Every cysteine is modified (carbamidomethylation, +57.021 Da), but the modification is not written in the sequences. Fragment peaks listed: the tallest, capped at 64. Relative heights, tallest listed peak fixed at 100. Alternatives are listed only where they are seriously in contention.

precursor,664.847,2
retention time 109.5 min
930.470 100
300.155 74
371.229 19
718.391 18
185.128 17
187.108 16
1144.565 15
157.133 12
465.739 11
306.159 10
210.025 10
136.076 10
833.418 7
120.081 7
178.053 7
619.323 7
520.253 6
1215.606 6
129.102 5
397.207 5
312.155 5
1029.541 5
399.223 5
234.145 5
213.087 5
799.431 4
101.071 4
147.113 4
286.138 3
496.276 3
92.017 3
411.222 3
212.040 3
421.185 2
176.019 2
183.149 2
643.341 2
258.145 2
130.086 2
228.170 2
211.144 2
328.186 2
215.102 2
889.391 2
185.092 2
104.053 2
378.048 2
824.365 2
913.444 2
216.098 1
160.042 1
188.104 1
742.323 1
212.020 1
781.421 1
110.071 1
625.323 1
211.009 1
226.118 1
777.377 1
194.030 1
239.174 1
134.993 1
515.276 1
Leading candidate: IADVPDVVVDRM
Match probability: 0.99
Not ruled out: -
PTMs: none | Monoisotopic mass: 1327.6806 Da | Share of listed intensity explained: 78% | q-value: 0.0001 | Protein match: Isoform A of Calcium-transporting ATPase sarcoplasmic/endoplasmic reticulum type (SERCA, P22700-2) | Taxon: Drosophila melanogaster | Order not shown by the fragments: R11-M12
Annotated peaks: 306.159 is y2, 421.185 is y3, 520.253 is y4, 619.323 is y5, 718.391 is y6, 833.418 is y7, 930.470 is y8, 465.739 is y8(2+), 1029.541 is y9, 515.276 is y9(2+), 1144.565 is y10, 1215.606 is y11, 185.128 is b2, 300.155 is b3, 399.223 is b4, 496.276 is b5, 913.444 is y8-17, 157.133 is a2, 371.229 is a4, 185.092 is PD-28 internal, 187.108 is DV-28 internal, 213.087 is PD internal, 215.102 is DV internal, 286.138 is ADV internal, 312.155 is DVP internal, 411.222 is VPDV internal, 104.053 is M immonium

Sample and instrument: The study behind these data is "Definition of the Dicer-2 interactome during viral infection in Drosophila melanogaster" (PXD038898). Sample from Drosophila melanogaster. Cleaved with trypsin. The data come from Q Exactive.